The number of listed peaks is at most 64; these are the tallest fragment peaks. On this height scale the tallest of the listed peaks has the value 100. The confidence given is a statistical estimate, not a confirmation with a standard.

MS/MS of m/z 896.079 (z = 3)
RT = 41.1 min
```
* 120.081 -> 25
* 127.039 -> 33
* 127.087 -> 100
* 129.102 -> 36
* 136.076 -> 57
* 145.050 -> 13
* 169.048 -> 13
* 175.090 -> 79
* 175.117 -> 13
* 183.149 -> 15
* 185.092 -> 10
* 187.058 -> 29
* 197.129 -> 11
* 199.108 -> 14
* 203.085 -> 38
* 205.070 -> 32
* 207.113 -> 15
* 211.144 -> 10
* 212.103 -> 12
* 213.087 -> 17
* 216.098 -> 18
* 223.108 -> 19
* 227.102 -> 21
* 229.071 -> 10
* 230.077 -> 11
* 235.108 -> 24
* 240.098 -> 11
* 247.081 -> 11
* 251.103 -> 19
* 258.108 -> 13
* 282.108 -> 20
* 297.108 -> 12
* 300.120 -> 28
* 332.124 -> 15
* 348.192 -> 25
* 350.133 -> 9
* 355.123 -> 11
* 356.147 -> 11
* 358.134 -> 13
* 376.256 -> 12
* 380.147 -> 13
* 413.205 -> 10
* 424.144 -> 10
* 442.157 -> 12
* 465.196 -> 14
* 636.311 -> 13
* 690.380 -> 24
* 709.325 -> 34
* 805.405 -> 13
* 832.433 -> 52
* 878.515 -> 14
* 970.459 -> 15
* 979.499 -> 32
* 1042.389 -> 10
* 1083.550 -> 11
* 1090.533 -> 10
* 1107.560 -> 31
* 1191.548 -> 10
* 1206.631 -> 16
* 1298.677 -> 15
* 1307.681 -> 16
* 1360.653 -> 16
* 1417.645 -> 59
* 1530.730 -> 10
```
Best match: AMEGADSFIAYLPEEEQDAQDTKK (fairly confident, 90%)
Elemental formula: C115H176N28O44S; Theoretical neutral mass: 2685.2116 Da; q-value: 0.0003; Specificity: one end was not made by the enzyme
Peak identities:
376.26	y3
690.38	y6
805.41	y7
1191.55	y10
1417.65	y12
709.33	y12^2
1530.73	y13
203.09	b2
332.12	b3
129.10	y1-18
175.09	a2
240.10	int EGA-18
258.11	int EGA
348.19	int SFI
350.13	int DSF
356.15	int PEE
120.08	imm. F
136.08	imm. Y

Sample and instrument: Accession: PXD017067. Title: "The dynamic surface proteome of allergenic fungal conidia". The study profiles surface-exposed and secreted proteins of allergenic fungal conidia by trypsin shaving, comparing the Aspergillus fumigatus surface proteome across growth temperatures and germination stages, and extends the comparison to Alternaria alternata, Penicillium rubens and Cladosporium herbarum. Experimental condition: organism: Alternaria alternata; material: resting conidia. The peptides come from proteins digested with trypsin. MS instrument: Q Exactive.